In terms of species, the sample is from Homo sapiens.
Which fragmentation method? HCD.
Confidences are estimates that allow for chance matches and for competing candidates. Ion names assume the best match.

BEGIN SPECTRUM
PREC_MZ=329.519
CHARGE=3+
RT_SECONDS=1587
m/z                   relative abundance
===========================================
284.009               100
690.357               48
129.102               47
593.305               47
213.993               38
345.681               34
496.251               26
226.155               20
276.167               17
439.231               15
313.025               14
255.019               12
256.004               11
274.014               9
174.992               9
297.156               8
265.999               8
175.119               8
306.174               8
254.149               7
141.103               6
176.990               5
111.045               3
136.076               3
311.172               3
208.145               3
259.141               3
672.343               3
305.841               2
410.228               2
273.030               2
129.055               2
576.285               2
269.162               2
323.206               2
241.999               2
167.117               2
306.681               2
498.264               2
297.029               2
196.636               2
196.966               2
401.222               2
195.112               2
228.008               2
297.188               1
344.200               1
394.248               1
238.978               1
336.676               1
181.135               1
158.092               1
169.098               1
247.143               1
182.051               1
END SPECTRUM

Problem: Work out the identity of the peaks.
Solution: {"y6": 690.357, "y5": 593.305, "y6++": 345.681, "y4": 496.251, "internal-PK": 226.155, "y2": 276.167, "y3": 439.231, "y5++": 297.156, "y1": 175.119, "a2": 141.103, "imm. Y": 136.076, "y2-NH3": 259.141, "y6-H2O": 672.343, "y8+++": 305.841, "internal-PKP": 323.206, "internal-PP-CO": 167.117, "internal-PP": 195.112, "b4": 394.248, "y6-H2O++": 336.676, "y1-NH3": 158.092, "b2": 169.098}

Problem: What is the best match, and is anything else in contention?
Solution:
- APKPPGYTR, 0.99